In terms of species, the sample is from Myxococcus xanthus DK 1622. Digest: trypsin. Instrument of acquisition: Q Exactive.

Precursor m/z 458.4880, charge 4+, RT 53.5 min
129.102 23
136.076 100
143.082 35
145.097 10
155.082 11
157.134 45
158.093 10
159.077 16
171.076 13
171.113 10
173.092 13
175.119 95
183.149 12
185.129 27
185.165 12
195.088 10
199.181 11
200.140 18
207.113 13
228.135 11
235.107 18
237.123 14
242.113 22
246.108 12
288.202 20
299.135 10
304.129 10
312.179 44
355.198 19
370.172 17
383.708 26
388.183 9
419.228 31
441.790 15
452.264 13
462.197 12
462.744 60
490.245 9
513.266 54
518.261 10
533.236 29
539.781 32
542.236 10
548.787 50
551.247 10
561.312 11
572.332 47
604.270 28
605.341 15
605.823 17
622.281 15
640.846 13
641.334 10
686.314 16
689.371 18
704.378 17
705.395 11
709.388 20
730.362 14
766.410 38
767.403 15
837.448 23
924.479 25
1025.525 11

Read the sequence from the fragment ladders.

The neutral mass of the precursor (m/z 458.4880, 4+) is 1829.923 Da.

y-ion series, C-terminus onward, starting at 19.018 (water plus a proton):
y1 175.119: +156.101 = R
y2 312.179: +137.060 = H
y4 572.332: +260.153 = a gap that may be F + L/I (this step gives no order)
y5 709.388: +137.056 = H
y6 766.410: +57.022 = G
y7 837.448: +71.038 = A
y8 924.479: +87.031 = S
y9 1025.525: +101.046 = T
Remaining mass between the last y ion and MH+: 805.41 = an unassigned stretch

Reading the b ions from the N-terminus, with a proton (1.007) as the start:
b2 143.082: +142.075 = maybe A + A
b? 388.183: +245.101 = a gap that may be M + N (this step gives no order)
b? 551.247: +163.064 = Y
b? 622.281: +71.034 = A

Given the precursor mass, the b ion at 622.281 and the y ion at 1025.525 break bonds that are 184.13 apart: a gap that may be A + L/I (this step gives no order)

Together the steps give [gap 142.075][gap 245.101]YA[gap 184.13]TSAGH[gap 260.153]HR, with each open stretch written as its mass.

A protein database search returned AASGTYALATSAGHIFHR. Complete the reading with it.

142.075: AA, 142.074 by calculation
245.101: SGT, 245.101 by calculation
184.13: LA, 184.121 by calculation
260.153: IF, 260.152 by calculation
Total: 1829.917 Da calculated, 1829.923 Da from the precursor.

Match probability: 99%
Matched peaks:
136.076 → immonium Y
143.082 → b2+
145.097 → int. AT-CO
155.082 → int. AT-H2O
157.134 → int. AL-CO
158.093 → y1-NH3+
159.077 → int. AS
173.092 → int. AT
175.119 → y1+
185.129 → int. AL
195.088 → int. GH
207.113 → int. YA-CO
235.107 → int. YA
246.108 → int. SGT
312.179 → y2+
355.198 → y5++
370.172 → b5-H2O+
383.708 → y6++
388.183 → b5+
419.228 → y7++
462.744 → y8++
513.266 → y9++
533.236 → b6-H2O+
539.781 → y10-H2O++
548.787 → y10++
551.247 → b6+
572.332 → y4+
604.270 → b7-H2O+
622.281 → b7+
640.846 → y12++
709.388 → y5+
766.410 → y6+
837.448 → y7+
924.479 → y8+
1025.525 → y9+